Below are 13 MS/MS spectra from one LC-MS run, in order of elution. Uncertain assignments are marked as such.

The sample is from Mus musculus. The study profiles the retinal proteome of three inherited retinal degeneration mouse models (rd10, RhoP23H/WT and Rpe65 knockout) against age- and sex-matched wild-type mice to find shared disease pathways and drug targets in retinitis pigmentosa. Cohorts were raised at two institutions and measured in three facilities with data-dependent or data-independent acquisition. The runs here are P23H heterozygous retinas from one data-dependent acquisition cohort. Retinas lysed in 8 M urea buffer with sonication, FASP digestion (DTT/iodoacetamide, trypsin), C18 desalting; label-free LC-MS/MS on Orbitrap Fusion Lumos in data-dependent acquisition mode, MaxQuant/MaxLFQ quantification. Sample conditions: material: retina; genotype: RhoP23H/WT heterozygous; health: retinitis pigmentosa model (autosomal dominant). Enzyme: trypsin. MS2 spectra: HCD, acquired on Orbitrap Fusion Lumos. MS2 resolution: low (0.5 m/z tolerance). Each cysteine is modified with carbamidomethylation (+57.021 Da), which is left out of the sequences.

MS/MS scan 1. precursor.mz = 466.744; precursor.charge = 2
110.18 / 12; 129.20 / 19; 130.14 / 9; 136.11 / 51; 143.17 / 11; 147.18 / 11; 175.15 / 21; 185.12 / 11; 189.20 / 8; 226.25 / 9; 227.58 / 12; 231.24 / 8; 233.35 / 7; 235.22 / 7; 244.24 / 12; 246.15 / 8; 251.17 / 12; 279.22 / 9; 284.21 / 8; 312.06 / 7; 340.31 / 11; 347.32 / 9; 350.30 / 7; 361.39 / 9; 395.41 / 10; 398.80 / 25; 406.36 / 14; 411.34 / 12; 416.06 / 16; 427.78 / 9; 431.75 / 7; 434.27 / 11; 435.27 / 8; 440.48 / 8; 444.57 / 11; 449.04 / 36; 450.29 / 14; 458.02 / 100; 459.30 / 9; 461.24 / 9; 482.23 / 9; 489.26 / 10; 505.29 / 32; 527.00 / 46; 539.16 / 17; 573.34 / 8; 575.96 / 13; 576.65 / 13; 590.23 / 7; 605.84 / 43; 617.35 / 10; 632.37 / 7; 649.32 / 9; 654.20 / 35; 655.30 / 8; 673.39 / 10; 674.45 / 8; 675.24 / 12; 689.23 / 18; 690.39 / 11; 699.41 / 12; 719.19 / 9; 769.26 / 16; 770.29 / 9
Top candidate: QDLAASTAR
Conf.: 99%
Lower-ranked matches: none in contention
Backbone bonds with an ion: 6 of 8 | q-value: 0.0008 | Precursor neutral mass: 931.473 Da
Annotated peaks:
175.15 y1
226.25 b2-18
244.24 b2
246.15 y2
340.31 b3-17
347.32 y3
434.27 y4
458.02 precursor-18^2+
482.23 b5-17
505.29 y5
689.23 y7

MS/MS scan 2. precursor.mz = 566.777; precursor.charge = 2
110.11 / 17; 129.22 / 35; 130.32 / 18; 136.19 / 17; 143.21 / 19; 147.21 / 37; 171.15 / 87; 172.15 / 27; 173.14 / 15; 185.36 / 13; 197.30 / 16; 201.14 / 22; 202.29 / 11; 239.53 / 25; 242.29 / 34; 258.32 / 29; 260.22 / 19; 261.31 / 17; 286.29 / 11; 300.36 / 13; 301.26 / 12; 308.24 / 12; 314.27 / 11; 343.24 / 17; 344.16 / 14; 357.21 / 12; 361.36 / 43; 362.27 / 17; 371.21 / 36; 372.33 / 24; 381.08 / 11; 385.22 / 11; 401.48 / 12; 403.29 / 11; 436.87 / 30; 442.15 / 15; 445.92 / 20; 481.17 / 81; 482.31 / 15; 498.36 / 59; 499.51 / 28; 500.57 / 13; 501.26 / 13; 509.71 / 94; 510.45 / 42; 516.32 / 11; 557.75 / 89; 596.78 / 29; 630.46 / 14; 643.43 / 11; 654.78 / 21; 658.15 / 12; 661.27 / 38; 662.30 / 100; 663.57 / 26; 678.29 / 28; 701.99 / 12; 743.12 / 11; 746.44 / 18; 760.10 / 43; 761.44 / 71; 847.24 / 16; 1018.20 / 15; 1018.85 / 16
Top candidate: LGDAGSGEEGLK
Conf.: 99%
Lower-ranked matches: none in contention
Backbone bonds with an ion: 7 of 11 | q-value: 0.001 | Precursor neutral mass: 1131.539 Da
Annotated peaks:
129.22 y1-18
143.21 a2
147.21 y1
171.15 b2
242.29 y2-18
258.32 a3
260.22 y2
286.29 b3
357.21 b4
501.26 b6
510.45 y11^2+
557.75 precursor-18^2+

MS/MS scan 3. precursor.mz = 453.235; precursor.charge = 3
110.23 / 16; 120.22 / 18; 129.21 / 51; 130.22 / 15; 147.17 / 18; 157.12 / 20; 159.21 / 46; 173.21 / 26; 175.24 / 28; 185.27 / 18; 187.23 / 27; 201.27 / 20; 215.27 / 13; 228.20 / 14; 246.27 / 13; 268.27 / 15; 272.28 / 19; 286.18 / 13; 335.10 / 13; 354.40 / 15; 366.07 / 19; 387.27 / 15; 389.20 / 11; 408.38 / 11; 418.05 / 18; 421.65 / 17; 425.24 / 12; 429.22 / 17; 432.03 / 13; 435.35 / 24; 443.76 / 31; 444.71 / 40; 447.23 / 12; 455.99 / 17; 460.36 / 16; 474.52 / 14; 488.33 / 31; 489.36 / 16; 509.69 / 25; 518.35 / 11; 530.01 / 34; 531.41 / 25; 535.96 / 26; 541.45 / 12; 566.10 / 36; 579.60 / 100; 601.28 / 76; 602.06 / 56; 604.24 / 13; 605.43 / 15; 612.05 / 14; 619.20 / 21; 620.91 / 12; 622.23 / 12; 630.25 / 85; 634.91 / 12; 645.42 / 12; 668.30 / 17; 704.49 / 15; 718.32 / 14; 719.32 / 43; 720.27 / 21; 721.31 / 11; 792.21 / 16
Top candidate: VTSCLEHALTAR
Conf.: 99%
Lower-ranked matches: none in contention
Backbone bonds with an ion: 9 of 11 | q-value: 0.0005 | Precursor neutral mass: 1356.683 Da
Annotated peaks:
110.23 H immonium
173.21 a2
175.24 y1
201.27 b2
228.20 y2-18
246.27 y2
335.10 y6^2+
455.99 y8^2+
460.36 y4
531.41 y5
535.96 y9^2+
579.60 y10^2+
630.25 y11^2+

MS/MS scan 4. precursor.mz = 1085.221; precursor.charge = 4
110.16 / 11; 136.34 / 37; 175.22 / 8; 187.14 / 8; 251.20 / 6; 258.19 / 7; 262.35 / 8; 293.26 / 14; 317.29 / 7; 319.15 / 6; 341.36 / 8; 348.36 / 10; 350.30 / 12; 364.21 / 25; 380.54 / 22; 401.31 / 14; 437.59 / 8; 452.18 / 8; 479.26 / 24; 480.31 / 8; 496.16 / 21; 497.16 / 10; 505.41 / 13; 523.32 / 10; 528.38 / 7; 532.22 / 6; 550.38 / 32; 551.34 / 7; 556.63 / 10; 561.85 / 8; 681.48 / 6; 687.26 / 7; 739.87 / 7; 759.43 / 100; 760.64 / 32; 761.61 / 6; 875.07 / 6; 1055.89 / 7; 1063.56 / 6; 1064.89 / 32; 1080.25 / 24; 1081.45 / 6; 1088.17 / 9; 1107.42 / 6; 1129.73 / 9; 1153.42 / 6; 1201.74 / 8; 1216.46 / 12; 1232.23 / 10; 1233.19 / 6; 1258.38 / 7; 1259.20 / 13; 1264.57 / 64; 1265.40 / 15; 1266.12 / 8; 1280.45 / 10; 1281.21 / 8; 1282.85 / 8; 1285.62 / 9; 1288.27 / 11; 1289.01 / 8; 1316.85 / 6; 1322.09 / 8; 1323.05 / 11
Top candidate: ADYEAPPQEAGVQCSCQHHAVWEEAQETLAADPTCPER
Conf.: 90%
Lower-ranked matches: none in contention
Backbone bonds with an ion: 9 of 37 | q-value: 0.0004 | Precursor neutral mass: 4336.855 Da
Annotated peaks:
110.16 H immonium
136.34 Y immonium
175.22 y1
187.14 b2
350.30 b3
380.54 y6^2+
401.31 y3
479.26 b4
480.31 b4 isotope
532.22 b5-18
550.38 b5
551.34 b5 isotope
759.43 y6
1129.73 y10
1288.27 y22^2+

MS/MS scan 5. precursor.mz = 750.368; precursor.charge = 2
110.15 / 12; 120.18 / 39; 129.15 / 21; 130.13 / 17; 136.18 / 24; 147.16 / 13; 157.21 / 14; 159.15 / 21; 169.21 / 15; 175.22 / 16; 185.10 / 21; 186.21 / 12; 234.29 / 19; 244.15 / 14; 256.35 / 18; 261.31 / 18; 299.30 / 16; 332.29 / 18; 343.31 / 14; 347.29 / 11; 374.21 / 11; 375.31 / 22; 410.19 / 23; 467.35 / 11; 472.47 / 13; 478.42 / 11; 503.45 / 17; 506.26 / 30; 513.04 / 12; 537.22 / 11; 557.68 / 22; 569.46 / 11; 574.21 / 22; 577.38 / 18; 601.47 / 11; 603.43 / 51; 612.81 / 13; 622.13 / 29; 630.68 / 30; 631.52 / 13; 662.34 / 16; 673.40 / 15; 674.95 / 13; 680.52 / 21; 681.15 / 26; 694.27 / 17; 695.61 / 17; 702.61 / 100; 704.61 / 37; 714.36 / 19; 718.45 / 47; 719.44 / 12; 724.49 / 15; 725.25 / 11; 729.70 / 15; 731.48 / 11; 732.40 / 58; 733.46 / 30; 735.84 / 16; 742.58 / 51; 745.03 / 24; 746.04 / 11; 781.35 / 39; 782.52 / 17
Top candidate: [-17.0265]-QGLQGSLCVAEQAR
Conf.: 90%
Lower-ranked matches: none in contention
Backbone bonds with an ion: 8 of 13 | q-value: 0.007 | Precursor neutral mass: 1498.721 Da
Annotated peaks:
157.21 y1-18
169.21 b2
175.22 y1
374.21 y3
410.19 b4
467.35 b5
503.45 y4
537.22 b6-17
574.21 y5
673.40 y6

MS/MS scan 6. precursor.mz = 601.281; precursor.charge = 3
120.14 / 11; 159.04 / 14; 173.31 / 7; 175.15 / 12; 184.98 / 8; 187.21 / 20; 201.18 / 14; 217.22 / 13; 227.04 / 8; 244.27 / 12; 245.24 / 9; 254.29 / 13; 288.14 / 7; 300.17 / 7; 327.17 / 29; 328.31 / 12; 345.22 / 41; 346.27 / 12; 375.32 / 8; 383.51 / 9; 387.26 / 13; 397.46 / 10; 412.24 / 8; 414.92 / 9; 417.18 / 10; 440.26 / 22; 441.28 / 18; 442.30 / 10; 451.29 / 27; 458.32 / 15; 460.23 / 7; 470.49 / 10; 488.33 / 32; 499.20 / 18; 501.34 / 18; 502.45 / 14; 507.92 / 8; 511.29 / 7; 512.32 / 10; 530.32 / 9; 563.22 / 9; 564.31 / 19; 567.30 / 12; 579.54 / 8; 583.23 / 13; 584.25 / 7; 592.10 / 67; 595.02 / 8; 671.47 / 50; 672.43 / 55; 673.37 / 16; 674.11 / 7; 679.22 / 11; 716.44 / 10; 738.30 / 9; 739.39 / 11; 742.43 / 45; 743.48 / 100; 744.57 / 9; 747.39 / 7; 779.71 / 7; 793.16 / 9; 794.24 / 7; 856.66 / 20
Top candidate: AASSGGGSDACPEGPRAVR
Conf.: 75%
Lower-ranked matches: none in contention
Precursor neutral mass: 1800.821 Da
Annotated peaks:
173.31 y3^2+
175.15 y1
288.14 b8^2+
345.22 y3
460.23 a7
488.33 b7
501.34 y4
743.48 y15^2+

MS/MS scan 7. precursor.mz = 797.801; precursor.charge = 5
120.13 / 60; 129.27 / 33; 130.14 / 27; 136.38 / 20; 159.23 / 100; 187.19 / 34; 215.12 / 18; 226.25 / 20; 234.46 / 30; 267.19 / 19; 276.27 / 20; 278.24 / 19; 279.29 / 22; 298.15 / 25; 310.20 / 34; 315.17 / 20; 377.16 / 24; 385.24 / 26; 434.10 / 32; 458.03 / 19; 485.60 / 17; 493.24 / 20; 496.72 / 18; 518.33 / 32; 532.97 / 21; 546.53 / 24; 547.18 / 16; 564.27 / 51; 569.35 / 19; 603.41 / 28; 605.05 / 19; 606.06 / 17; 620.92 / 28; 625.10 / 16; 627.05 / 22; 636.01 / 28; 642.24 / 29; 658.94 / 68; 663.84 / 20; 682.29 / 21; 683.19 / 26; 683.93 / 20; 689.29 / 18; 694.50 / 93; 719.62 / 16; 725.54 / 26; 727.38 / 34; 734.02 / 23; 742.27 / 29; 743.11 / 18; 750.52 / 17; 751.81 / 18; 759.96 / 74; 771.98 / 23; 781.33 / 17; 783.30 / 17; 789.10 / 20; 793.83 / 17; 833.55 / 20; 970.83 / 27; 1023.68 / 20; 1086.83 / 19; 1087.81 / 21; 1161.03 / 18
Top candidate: KVQHAPPEM[+15.9949]GPQPSAEASWQFFMSDKPLNLSVSLSK
Conf.: 90%
Lower-ranked matches: none in contention
Backbone bonds with an ion: 9 of 35 | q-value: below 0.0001 | Precursor neutral mass: 3983.969 Da
Annotated peaks:
120.13 F immonium
159.23 W immonium
267.19 y5^2+
434.10 y4
493.24 b4
547.18 b5-17
564.27 b5
658.94 b12^2+
694.50 y13^2+
759.96 y14^2+
833.55 y15^2+
1086.83 b20^2+
1161.03 b21^2+

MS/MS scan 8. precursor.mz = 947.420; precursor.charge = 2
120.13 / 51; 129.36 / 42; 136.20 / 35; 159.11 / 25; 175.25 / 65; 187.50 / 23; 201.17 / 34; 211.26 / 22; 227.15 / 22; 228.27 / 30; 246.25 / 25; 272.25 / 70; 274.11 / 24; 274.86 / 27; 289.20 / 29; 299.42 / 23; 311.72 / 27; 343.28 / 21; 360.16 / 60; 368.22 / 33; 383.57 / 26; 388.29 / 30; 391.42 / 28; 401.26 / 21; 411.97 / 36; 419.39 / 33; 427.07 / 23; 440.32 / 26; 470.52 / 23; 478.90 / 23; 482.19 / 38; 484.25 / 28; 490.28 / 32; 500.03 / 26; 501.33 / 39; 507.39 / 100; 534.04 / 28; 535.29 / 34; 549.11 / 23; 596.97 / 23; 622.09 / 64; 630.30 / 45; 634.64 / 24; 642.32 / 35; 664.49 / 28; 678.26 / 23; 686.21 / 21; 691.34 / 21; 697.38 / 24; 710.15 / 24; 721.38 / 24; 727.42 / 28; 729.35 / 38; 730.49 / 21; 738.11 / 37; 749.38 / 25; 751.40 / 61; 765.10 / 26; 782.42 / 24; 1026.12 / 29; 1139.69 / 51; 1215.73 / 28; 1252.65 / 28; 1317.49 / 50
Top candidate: YGM[+15.9949]NCLIQFEDFANR
Conf.: 99%
Lower-ranked matches: none in contention
Backbone bonds with an ion: 9 of 14 | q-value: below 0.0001 | Precursor neutral mass: 1892.825 Da
Annotated peaks:
120.13 F immonium
175.25 y1
272.25 y2-17
289.20 y2
343.28 y3-17
360.16 y3
368.22 b3
482.19 b4
490.28 y4-17
507.39 y4
642.32 b5
727.42 a6
751.40 y6
1139.69 y9
1252.65 y10

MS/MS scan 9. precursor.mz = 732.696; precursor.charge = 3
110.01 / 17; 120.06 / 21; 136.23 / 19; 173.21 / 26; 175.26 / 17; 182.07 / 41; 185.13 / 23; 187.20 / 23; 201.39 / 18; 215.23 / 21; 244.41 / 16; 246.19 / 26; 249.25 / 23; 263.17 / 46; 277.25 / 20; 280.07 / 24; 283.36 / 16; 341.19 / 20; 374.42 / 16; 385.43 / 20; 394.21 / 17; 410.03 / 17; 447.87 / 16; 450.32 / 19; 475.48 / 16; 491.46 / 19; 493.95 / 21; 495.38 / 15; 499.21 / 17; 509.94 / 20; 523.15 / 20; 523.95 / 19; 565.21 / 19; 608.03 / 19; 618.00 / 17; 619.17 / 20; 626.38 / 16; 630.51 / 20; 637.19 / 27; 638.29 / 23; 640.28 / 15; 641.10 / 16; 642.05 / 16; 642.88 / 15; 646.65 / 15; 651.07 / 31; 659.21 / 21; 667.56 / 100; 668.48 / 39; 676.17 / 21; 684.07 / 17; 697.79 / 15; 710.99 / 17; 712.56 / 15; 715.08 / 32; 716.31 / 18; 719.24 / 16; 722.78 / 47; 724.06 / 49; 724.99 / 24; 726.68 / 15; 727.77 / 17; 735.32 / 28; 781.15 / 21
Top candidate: DM[+15.9949]MELVQPSISGVDLDKFR
Conf.: 95%
Lower-ranked matches: none in contention
Backbone bonds with an ion: 9 of 18 | Precursor neutral mass: 2195.066 Da
Annotated peaks:
120.06 F immonium
175.26 y1
263.17 b2
394.21 b3
450.32 y3
523.15 b4
565.21 y4
667.56 y12^2+
735.32 b6
781.15 y14^2+

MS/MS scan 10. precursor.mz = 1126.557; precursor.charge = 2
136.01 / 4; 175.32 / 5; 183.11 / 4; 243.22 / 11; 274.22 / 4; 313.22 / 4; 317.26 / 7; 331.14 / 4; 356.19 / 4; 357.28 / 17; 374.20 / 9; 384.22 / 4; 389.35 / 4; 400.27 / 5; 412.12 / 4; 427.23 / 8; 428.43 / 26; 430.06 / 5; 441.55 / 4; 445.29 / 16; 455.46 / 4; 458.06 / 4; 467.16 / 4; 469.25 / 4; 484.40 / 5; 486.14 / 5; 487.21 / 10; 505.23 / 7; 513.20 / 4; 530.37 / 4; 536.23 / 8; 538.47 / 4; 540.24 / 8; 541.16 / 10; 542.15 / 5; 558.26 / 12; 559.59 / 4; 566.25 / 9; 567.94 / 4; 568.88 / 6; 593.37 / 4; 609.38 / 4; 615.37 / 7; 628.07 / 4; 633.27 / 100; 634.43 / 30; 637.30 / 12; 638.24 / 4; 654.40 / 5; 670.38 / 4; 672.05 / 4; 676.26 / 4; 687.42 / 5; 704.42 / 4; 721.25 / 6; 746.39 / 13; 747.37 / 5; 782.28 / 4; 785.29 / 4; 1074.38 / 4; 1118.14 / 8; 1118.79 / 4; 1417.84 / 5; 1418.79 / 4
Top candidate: QNMAIYNPTMGVSVLPPYEK
Conf.: 90%
Lower-ranked matches: none in contention
Backbone bonds with an ion: 9 of 19 | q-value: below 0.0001 | Precursor neutral mass: 2251.099 Da
Annotated peaks:
136.01 Y immonium
243.22 b2
356.19 b3-18
357.28 b3-17
374.20 b3
427.23 b4-18
445.29 b4
530.37 a5
536.23 y4
540.24 b5-18
541.16 b5-17
542.15 b5-17 isotope
558.26 b5
615.37 y5-18
633.27 y5
634.43 y5 isotope
704.42 b6-17
721.25 b6
746.39 y6
747.37 y6 isotope
1417.84 y13
1418.79 y13 isotope

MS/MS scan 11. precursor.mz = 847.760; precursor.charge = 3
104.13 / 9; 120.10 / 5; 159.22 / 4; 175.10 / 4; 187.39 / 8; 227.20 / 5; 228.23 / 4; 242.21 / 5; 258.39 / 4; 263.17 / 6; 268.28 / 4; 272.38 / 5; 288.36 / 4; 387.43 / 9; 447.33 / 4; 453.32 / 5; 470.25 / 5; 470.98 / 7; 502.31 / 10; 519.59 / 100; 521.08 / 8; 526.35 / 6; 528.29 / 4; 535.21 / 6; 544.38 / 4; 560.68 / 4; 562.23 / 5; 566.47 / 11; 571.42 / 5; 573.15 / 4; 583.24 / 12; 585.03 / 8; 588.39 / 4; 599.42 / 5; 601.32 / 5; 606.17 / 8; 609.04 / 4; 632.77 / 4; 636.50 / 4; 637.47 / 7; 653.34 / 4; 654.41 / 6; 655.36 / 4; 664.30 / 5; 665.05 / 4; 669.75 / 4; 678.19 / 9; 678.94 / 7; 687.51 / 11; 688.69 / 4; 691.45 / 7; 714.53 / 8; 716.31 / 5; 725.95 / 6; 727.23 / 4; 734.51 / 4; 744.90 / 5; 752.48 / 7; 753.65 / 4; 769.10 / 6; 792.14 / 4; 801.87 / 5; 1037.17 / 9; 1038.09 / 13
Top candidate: QLNNLADSTEEGTMPPELVDVIR
Conf.: 99%
Lower-ranked matches: none in contention
Backbone bonds with an ion: 12 of 22 | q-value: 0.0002 | Precursor neutral mass: 2540.258 Da
Annotated peaks:
104.13 M immonium
175.10 y1
242.21 b2
288.36 y2
387.43 y3
470.25 b4
502.31 y4
519.59 y9^2+
566.47 b5-17
583.24 b5
601.32 y5
654.41 b6
678.19 b13-18^2+
687.51 b13^2+
714.53 y6

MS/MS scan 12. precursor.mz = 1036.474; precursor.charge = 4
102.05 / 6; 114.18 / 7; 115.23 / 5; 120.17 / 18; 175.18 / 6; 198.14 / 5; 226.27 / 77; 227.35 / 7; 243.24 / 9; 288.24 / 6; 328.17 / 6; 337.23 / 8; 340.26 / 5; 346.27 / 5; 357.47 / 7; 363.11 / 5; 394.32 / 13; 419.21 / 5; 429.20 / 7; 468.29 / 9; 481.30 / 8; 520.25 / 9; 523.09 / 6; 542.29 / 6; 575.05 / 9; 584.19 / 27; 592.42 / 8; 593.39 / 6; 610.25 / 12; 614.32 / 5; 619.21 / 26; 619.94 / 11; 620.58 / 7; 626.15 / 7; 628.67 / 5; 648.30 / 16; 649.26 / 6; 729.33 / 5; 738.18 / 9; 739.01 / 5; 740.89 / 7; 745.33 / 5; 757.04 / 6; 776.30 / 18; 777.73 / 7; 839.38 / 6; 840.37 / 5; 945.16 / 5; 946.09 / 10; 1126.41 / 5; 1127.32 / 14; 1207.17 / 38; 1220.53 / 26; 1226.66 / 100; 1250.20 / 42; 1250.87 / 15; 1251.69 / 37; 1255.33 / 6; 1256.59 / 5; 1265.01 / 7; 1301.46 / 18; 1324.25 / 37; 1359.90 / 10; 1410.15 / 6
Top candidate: [+42.0106]-AEPQPASSGLTDETAFSCCSDPDPSTKDFLLQQTMLR
Conf.: 90%
Lower-ranked matches: none in contention
Backbone bonds with an ion: 13 of 36 | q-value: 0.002 | Precursor neutral mass: 4141.867 Da
Annotated peaks:
114.18 b1
120.17 F immonium
175.18 y1
243.24 b2
288.24 y2
340.26 b3
419.21 y3
468.29 b4
520.25 y4
619.21 b6-17
648.30 y5
649.26 y5 isotope
776.30 y6
1126.41 y19^2+
1127.32 b21^2+
1250.20 y21^2+

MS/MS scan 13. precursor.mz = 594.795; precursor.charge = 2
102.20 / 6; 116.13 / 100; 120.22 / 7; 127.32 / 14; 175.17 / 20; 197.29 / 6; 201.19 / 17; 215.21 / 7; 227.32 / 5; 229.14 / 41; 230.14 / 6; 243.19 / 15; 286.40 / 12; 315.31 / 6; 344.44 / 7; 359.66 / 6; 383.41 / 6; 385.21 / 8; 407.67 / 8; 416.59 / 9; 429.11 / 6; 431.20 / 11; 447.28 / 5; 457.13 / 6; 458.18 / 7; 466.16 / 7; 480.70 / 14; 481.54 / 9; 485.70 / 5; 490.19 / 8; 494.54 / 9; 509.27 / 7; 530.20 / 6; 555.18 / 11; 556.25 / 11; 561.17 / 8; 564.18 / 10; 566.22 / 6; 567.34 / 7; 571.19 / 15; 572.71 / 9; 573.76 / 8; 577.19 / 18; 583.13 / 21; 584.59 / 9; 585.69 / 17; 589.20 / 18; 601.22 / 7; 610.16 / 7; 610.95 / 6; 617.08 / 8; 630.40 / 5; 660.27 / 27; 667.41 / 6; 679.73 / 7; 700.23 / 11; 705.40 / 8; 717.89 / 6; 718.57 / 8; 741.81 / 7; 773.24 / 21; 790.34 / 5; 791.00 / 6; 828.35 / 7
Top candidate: VESDWTIELP
Conf.: 99%
Lower-ranked matches: none in contention
Backbone bonds with an ion: 2 of 9 | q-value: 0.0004 | Precursor neutral mass: 1187.575 Da
Annotated peaks:
116.13 y1
201.19 a2
229.14 y2 or b2
431.20 b4
585.69 precursor-18^2+
700.23 b6-18